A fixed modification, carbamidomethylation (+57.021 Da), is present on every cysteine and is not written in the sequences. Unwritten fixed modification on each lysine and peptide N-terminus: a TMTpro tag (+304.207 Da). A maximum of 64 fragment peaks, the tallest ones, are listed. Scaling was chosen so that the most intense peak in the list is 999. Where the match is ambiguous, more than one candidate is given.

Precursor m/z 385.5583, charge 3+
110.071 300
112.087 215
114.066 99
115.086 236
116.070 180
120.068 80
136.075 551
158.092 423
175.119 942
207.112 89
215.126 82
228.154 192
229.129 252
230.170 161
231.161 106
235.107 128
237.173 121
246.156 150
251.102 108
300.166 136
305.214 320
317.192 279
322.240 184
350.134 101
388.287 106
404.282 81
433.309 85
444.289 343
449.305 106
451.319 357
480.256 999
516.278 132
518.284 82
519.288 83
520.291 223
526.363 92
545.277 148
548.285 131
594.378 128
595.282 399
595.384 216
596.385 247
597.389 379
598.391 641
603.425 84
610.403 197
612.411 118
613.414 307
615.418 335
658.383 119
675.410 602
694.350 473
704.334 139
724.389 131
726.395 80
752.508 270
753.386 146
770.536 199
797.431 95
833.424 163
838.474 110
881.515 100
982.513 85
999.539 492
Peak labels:
175.119  y1 +R
246.156  y2 +A
317.192  y3 +A
480.256  y4 +Y
595.282  y5 +D
694.350  y6 +V
231.161  b1(2+) +R
675.410  b3 +VD
838.474  b4 +Y
158.092  y1-NH3
229.129  y2-NH3
300.166  y3-NH3
658.383  b3-NH3
350.134  int. DYA
112.087  imm R-NH3
136.075  imm Y
305.214  tag ion
Sequence: RVDYAAR - 99%
PTMs: only the fixed ones
Molecular formula: C44[13C]7H84N14[15N]2O14
Calculated mass: 1153.6528 Da
Matched intensity: 42%
From protein: DNA-directed RNA polymerase I subunit RPA1 (Polr1a, O35134)
Residues: 443-449
Species: Mus musculus
Order not shown by the fragments: none

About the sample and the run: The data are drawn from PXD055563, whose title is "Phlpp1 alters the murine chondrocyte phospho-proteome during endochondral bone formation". The sample analysed here came from Mus musculus. Sample details: material: chondrocytes; extract: total protein (unenriched); fraction: 11. Digest: trypsin. Data were collected on Orbitrap Fusion Lumos.